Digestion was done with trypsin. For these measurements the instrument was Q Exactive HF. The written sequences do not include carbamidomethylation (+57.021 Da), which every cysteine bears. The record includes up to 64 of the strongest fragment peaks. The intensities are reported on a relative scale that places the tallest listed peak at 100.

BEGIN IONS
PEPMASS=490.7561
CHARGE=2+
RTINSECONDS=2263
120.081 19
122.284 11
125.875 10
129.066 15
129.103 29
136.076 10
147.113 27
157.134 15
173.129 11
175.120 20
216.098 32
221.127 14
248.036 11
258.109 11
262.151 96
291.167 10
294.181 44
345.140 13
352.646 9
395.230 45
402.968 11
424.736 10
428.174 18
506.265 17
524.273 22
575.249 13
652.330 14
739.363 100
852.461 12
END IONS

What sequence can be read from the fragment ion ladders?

The precursor is at m/z 490.7561, its charge is 2+, and its neutral mass is 979.498 Da.

The y ladder begins at 19.018 (water plus a proton) and is read from the C-terminus:
y1 147.113: +128.095 = K
y2 294.181: +147.068 = F
y3 395.230: +101.049 = T
y4 524.273: +129.043 = E
y5 652.330: +128.057 = Q
y6 739.363: +87.033 = S
Gap between the last y ion and the whole peptide (MH+): 241.14 = a gap that could be L/I + Q

Together the steps give <241.14>SQETFK, with each open stretch written as its mass.

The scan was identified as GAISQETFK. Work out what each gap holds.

GAI weighs 241.143, for the gap of 241.14.
Whole peptide: calculated 979.497 Da, measured 979.498.

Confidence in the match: 99%
Fragment assignments:
120.081 → imm F
129.066 → b2+
129.103 → y1-H2O+
147.113 → y1+
216.098 → internal-SQ
258.109 → internal-QE
294.181 → y2+
345.140 → internal-SQE
395.230 → y3+
506.265 → y4-H2O+
524.273 → y4+
652.330 → y5+
739.363 → y6+